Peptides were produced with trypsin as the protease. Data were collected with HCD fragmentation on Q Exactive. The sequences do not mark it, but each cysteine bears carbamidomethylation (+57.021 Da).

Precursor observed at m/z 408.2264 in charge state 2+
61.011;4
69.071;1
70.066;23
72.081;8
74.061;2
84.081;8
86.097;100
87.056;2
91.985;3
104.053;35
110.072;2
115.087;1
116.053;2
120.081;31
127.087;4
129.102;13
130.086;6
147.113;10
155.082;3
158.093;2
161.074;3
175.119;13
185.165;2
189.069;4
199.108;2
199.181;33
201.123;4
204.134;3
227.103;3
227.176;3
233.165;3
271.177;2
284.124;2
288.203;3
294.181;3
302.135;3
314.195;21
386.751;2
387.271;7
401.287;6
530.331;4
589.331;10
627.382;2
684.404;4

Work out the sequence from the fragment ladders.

The precursor ion (m/z 408.2264, charge 2+) has a neutral mass of 814.438 Da.

y ions read from the C-terminal end; the starting point is water plus a proton (19.018):
y1 175.119: +156.101 = R
y2 288.203: +113.084 = L/I
y3 401.287: +113.084 = L/I
y4 530.331: +129.044 = E
y5 627.382: +97.051 = P
y6 684.404: +57.022 = G
The last y ion falls 131.04 short of MH+, which corresponds to M

Peptide: MGPELLR | calculated mass: 814.437 Da. The mass differences alone cannot distinguish L from I.

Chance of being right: 0.99
Assigned peaks: 70.066 is Imm-P, 86.097 is Imm-L/I, 104.053 is Imm-M, 127.087 is internal GP-CO, 155.082 is internal GP, 158.093 is y1-NH3+, 161.074 is a2+, 175.119 is y1+, 189.069 is b2+, 199.108 is internal PE-CO, 199.181 is internal LL-CO, 227.103 is internal PE, 227.176 is internal LL, 271.177 is y2-NH3+, 284.124 is internal GPE, 288.203 is y2+, 314.195 is y5++, 401.287 is y3+, 530.331 is y4+, 627.382 is y5+, 684.404 is y6+